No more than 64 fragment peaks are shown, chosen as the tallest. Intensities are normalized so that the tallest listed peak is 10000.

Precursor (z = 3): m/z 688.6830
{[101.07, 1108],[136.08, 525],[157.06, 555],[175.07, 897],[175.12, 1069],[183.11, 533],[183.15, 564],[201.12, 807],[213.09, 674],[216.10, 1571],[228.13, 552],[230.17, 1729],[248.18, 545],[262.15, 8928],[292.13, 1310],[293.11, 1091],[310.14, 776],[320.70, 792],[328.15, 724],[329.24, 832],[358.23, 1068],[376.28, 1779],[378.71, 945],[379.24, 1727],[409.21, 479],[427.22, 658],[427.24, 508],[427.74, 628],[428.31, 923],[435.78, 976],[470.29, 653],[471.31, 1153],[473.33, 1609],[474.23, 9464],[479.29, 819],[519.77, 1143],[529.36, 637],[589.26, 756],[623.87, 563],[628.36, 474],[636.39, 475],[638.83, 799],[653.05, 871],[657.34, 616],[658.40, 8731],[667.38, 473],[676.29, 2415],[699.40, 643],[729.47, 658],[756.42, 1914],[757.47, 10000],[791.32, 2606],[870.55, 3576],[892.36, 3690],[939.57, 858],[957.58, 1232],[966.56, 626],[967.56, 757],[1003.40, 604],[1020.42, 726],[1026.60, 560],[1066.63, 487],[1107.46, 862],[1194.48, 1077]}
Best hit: [TMT6plex]-VVTEVLSSQTDSDPDSR
Chance of being right: 99%
Backbone bonds with an ion: 15 of 16 | Measured neutral mass: 2063.027 Da | Residues whose order the peaks leave open: P14-D15
Ions assigned:
  757.47 b5+
  474.23 y4+
  262.15 y2+
  658.40 b4+
  892.36 y8+
  870.55 b6+
  791.32 y7+
  676.29 y6+
  230.17 whole tag
  216.10 int. SQ
  957.58 b7+
  101.07 Q immonium
  1194.48 y11+
  175.12 y1+
  428.31 b2+
  175.07 int. SS
  1107.46 y10+
  939.57 b7-H2O+
  329.24 b1+
  201.12 int. VT
  589.26 y5+
  1020.42 y9+
  213.09 int. DP
  729.47 a5+
  529.36 b3+
  1003.40 y9-NH3+
  1026.60 b8-H2O+
  157.06 int. SS-H2O
  183.11 int. VT-H2O

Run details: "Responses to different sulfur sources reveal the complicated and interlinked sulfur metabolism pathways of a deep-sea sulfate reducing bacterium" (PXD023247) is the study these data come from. The sample was obtained from Oceanidesulfovibrio marinus. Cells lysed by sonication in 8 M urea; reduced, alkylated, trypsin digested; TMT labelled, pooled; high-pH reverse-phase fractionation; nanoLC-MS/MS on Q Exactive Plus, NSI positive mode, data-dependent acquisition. Recorded for this sample: run type: fraction series; strain: CS1; material: cells. Proteolytic enzyme: trypsin. MS instrument: Q Exactive Plus | fragmentation: HCD.